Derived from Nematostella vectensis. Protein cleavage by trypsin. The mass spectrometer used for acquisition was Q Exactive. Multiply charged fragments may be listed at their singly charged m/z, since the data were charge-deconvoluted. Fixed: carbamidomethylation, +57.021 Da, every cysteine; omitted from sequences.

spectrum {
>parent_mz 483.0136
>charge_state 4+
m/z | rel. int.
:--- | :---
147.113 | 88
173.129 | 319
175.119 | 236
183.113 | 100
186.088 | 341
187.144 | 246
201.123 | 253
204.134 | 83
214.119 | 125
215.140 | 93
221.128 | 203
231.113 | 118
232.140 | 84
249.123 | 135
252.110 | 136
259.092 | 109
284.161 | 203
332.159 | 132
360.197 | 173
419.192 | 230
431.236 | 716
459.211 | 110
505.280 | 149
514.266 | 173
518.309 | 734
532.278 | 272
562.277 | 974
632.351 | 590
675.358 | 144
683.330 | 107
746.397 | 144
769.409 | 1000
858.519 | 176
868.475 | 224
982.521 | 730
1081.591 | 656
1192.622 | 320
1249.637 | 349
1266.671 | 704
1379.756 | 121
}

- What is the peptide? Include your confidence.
  * ISTFTLGQVNVHNPFVR	almost certain

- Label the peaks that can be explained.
  - 769.409: y(6)
- 518.309: y(4)
- 982.521: y(8)
- 1266.671: y(11)
- 1081.591: y(9)
- 632.351: y(5)
- 1249.637: y(11)-NH3
- 186.088: internal GQ
- 1192.622: y(10)-NH3
- 173.129: a(2)
- 532.278: b(5)-H2O
- 201.123: b(2)
- 187.144: internal TL-CO
- 175.119: y(1)
- 868.475: y(7)
- 284.161: b(3)-H2O
- 221.128: internal TF-CO
- 252.110: internal HN
- 249.123: internal TF
- 214.119: internal VN
- 1379.756: y(12)
- 231.113: internal TF-H2O
- 183.113: b(2)-H2O
- 215.140: internal TL

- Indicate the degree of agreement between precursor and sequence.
  Calc. m/z 483.0140, error -0.8 ppm.

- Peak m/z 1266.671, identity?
  The annotation at m/z 1266.671 is y(11), which stands for the last 11 residues (GQVNVHNPFVR), charge 1+.

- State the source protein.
  Vitellogenin (NEMVEDRAFT_v1g205229, A7S177), residues 962 to 978.

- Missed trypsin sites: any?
  Zero missed sites.